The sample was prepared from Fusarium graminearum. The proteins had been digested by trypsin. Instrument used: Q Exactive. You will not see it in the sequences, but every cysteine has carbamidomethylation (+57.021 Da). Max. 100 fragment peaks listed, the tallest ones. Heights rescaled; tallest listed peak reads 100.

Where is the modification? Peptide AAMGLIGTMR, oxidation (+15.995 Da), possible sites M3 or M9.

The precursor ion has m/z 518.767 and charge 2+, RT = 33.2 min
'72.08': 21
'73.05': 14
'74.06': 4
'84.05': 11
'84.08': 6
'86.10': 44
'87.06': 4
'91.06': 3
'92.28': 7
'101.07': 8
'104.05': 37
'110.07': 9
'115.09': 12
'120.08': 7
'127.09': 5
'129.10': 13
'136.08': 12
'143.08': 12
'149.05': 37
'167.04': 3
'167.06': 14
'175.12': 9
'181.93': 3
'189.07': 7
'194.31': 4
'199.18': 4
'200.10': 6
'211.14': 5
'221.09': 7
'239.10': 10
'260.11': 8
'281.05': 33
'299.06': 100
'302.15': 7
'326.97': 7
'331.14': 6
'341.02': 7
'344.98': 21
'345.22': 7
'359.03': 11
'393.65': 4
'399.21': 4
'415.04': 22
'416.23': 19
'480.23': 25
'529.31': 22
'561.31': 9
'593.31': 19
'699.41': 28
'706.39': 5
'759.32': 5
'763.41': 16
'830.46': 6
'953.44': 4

Compatible with y4 at 480.23, y5 at 593.31 and y7 at 763.41: M9. Not compatible: M3. M9 is the modified position, so the peptide reads AAMGLIGTM[+15.9949]R.

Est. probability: 99%
Labelled peaks: 175.12 y1, 480.23 y4, 593.31 y5, 706.39 y6, 763.41 y7, 143.08 b2, 331.14 b4, 529.31 y5-CH4SO, 699.41 y7-CH4SO, 115.09 a2, 260.11 internal AMG, 302.15 internal MGL, 74.06 imm. T, 86.10 imm. L/I, 104.05 imm. M